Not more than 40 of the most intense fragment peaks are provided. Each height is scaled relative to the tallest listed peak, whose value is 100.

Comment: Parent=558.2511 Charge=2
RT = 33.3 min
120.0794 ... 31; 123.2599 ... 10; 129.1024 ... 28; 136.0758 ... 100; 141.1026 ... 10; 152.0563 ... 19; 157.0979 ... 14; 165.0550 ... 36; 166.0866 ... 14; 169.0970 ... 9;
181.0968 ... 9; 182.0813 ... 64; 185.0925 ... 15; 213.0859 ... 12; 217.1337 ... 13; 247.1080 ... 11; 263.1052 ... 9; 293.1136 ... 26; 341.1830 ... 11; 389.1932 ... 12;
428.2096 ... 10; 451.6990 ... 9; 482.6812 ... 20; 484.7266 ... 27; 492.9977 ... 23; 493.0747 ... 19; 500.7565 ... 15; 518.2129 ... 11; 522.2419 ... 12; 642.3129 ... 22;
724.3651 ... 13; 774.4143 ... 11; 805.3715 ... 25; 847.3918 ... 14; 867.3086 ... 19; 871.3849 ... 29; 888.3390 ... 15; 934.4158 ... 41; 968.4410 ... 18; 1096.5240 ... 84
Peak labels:
y1: 182.0813
b2: 185.0925
b4: 428.2096
b6: 642.3129
b7: 805.3715
b8: 934.4158
y2-H2O: 293.1136
a2: 157.0979
internal PDK: 341.1830
Y immonium: 136.0758
First choice: SPDKVDYEY 99%
Mods: none | Calculated mass: 1114.4819 Da | Error: +5.2 ppm | Matched intensity: 37% | Bonds covered: 5 of 8 | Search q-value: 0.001 | Protein: N-alpha-acetyltransferase 15, NatA auxiliary subunit (NAA15, Q9BXJ9) | Observed mass: 1114.488 Da

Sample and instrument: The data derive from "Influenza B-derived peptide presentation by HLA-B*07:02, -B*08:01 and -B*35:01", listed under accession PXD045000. Biological source: Homo sapiens. Sample conditions: strain: C1R.B*35:01; material: B-lymphoblastoid cells; genotype: transfected with HLA-B*35:01; treatment: uninfected; extract: HLA class I peptides immunopurified with W6/32 antibody; fraction: pool 2. Protease: none. The mass spectrometer used for acquisition was Q Exactive.